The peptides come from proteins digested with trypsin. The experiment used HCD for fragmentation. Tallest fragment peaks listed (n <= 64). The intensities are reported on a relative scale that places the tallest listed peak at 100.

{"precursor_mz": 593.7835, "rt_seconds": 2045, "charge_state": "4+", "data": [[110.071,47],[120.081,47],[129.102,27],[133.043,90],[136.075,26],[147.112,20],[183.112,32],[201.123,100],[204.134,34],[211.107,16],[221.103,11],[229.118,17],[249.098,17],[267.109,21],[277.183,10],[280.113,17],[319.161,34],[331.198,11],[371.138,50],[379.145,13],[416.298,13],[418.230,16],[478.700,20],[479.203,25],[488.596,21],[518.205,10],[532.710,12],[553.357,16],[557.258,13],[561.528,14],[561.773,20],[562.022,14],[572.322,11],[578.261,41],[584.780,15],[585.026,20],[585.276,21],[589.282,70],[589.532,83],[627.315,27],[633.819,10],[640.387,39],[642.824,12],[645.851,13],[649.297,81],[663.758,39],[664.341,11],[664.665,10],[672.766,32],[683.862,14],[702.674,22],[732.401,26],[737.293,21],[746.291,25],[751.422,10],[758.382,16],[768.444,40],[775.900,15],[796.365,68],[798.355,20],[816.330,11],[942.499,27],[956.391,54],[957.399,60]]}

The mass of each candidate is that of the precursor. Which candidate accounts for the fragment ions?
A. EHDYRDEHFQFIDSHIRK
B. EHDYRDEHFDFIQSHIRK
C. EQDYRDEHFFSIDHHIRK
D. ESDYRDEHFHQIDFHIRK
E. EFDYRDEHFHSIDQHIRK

Option B. Matching the b and y ions to the spectrum gives 12 for A, 15 for B, 4 for C, 4 for D and 4 for E.

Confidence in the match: near certain
Peak annotations:
589.532: precursor-NH3 4+
589.282: precursor-H2O 4+
110.071: imm H
120.081: imm F
578.261: b13 3+
768.444: y6
663.758: b10-H2O 2+
640.387: y5
672.766: b10 2+
129.102: y1-H2O
136.075: imm Y
746.291: b11 2+
702.674: y16 3+
267.109: b2
737.293: b11-H2O 2+
147.112: y1
249.098: b2-H2O
553.357: y4
561.528: y17 4+
416.298: y3
645.851: y10 2+
532.710: b8-H2O 2+
816.330: b6
572.322: y9 2+
664.341: y15 3+
277.183: y4 2+
751.422: y6-NH3